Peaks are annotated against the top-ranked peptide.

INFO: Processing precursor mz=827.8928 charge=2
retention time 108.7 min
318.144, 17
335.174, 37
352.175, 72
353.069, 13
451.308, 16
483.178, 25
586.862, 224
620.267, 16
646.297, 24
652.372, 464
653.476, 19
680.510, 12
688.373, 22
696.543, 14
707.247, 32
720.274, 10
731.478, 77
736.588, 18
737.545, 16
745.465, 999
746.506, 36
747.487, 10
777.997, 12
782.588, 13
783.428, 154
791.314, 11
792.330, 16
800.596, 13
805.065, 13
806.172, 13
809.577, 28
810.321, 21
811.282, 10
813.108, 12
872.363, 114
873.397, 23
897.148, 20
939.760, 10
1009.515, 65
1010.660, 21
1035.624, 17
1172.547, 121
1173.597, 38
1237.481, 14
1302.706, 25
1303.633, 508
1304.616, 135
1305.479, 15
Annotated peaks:
m/z 352.175: y2+ +WF
m/z 872.363: y6+
m/z 1237.481: y9+ +SDY
m/z 783.428: b4+
m/z 1009.515: b6+ +PE
m/z 1172.547: b7+ +Y
m/z 1303.633: b8+ +M
m/z 1304.616: b8+ M+1
Peptide call: [TMTpro]-LSDYPEYMWF (99%)
Formula: C74[13C]7H108N12[15N]2O21S; Theoretical neutral mass: 1653.7710 Da; Share of listed intensity explained: 33%; Backbone bonds with an ion: 5 of 9; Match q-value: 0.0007; Organism: Homo sapiens; Precursor neutral mass: 1653.771 Da; Termini: one end was not made by the enzyme; Order not fixed by the main ion series: S2-Y4, P5-E6, W9-F10

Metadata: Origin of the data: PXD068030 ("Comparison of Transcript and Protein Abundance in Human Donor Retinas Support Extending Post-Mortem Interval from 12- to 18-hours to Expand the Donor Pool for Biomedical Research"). Source species: Homo sapiens. Recorded for this sample: material: retina (macular punch inferior to fovea); mixed in multiplex: post-mortem interval 12 h and 18 h, 7 donors; fraction: high pH fraction 26% acetonitrile. For digestion, trypsin was used. Instrument used: Orbitrap Eclipse. Fragmentation used: CID.